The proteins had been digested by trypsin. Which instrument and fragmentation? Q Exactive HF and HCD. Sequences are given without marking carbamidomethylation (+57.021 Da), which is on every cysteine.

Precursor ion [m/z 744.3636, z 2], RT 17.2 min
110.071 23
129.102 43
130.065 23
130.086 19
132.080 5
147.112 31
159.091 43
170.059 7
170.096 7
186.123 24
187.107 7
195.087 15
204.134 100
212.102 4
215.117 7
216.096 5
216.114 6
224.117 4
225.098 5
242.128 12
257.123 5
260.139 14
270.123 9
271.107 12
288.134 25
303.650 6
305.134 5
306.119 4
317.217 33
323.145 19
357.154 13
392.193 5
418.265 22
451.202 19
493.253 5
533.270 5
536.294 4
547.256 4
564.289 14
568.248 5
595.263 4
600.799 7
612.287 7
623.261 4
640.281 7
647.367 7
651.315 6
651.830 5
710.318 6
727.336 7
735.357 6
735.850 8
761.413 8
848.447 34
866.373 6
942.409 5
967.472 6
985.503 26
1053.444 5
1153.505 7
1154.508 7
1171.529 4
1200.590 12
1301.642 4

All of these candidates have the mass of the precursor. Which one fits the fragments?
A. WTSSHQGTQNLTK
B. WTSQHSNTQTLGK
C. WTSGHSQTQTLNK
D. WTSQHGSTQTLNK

Option B.

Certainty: almost certain, 99%
Peak annotations: 110.071 -> Imm-H | 129.102 -> y1-H2O | 130.086 -> y1-NH3 | 147.112 -> y1 | 159.091 -> Imm-W | 186.123 -> y2-H2O | 187.107 -> y2-NH3 | 204.134 -> y2 | 216.096 -> int. SQ | 225.098 -> int. HS | 260.139 -> a2 | 270.123 -> b2-H2O | 288.134 -> b2 | 317.217 -> y3 | 357.154 -> b3-H2O | 418.265 -> y4 | 493.253 -> y9^2+ | 600.799 -> y11^2+ | 612.287 -> a5 | 623.261 -> b5-NH3 | 640.281 -> b5 | 647.367 -> y6 | 651.315 -> y12^2+ | 735.357 -> precursor-H2O^2+ | 735.850 -> precursor-NH3^2+ | 761.413 -> y7 | 848.447 -> y8 | 942.409 -> b8 | 985.503 -> y9 | 1053.444 -> b9-NH3 | 1153.505 -> b10-H2O | 1154.508 -> b10-H2O isotope | 1200.590 -> y11 | 1301.642 -> y12